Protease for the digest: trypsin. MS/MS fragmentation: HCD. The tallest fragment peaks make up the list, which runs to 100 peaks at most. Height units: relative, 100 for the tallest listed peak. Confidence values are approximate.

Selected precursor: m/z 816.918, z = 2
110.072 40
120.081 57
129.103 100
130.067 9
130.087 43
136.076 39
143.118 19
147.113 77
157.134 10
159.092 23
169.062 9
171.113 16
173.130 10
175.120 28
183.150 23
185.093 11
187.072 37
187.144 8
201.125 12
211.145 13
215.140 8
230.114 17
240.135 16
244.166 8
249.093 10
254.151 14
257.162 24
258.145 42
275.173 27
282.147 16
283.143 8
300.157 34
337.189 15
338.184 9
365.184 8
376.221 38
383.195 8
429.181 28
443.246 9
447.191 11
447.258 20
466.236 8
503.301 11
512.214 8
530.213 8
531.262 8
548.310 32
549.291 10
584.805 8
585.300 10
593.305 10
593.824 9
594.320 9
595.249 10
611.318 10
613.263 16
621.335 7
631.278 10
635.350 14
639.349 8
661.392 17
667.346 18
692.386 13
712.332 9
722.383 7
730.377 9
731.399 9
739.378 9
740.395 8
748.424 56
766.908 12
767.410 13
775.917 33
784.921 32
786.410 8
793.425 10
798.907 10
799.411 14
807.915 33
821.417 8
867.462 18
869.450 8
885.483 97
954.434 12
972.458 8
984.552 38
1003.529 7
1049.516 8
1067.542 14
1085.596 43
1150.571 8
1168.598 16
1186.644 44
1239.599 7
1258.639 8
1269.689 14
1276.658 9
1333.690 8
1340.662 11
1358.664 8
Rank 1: EGLM[Oxidation]TTVHSLTATQK (0.50); EGLM[Oxidation]TTVHSITATQK (0.50)
The I/L forms fit the peaks equally well.
Measured neutral mass: 1631.821 Da
Ions assigned (top candidate):
mz,ion
129.103,y1-H2O
885.483,y8
147.113,y1
748.424,y7
1186.644,y11
1085.596,y10
130.087,y1-NH3
258.145,y2-NH3
110.072,H immonium
376.221,y3
984.552,y9
187.072,b2
300.157,b3
807.915,parent-H2O(2+)
548.310,y5
784.921,parent-CH4SO(2+)
429.181,b4-H2O
275.173,y2
257.162,y2-H2O
447.258,y4
143.118,int. GL-CO
667.346,y12(2+)
230.114,int. TQ
661.392,y6
171.113,int. GL
282.147,b3-H2O
635.350,y12-CH4SO(2+)
1269.689,y12-CH4SO
201.125,int. TV
954.434,b9-H2O
1340.662,b13-H2O
447.191,b4
631.278,b6-H2O
173.130,int. TV-CO
249.093,int. M[Oxidation]T
443.246,y8(2+)
169.062,b2-H2O
593.824,y11(2+)
338.184,int. TVH
731.399,y7-NH3
821.417,b8-CH4SO
215.140,int. LT
383.195,b4-CH4SO
1333.690,y12
972.458,b9
187.144,int. LT-CO
1358.664,b13
1239.599,b12-H2O